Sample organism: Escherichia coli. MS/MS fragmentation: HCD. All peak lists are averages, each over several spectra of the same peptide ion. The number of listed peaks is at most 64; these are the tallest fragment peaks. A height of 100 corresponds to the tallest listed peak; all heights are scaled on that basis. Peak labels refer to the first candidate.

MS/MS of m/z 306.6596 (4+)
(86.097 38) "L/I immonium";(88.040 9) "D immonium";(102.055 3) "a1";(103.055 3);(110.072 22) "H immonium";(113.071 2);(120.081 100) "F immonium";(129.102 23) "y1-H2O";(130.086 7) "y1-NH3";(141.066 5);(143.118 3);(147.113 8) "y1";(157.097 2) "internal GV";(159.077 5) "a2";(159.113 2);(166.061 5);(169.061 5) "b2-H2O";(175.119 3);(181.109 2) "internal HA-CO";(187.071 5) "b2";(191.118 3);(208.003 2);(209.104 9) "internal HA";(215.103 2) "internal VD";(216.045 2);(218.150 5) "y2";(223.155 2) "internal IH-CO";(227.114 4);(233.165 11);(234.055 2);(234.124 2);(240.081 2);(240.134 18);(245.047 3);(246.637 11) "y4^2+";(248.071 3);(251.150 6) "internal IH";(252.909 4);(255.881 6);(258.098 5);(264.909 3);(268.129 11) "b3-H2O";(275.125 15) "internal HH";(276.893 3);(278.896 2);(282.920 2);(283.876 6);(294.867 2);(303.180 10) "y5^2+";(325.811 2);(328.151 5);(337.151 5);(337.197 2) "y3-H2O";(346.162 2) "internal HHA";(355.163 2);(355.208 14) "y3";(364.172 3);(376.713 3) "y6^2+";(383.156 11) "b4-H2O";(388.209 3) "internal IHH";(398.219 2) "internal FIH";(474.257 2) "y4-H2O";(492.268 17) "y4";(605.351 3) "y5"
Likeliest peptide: EGVDAFIHHAK 0.99
Modified residues: none
Chemical formula: C55H82N16O16
Monoisotopic mass: 1222.6095 Da
Bond coverage: 7 of 10
Protein match: Methionine synthase (metH, P13009)
Location: 461-471
Taxon: Escherichia coli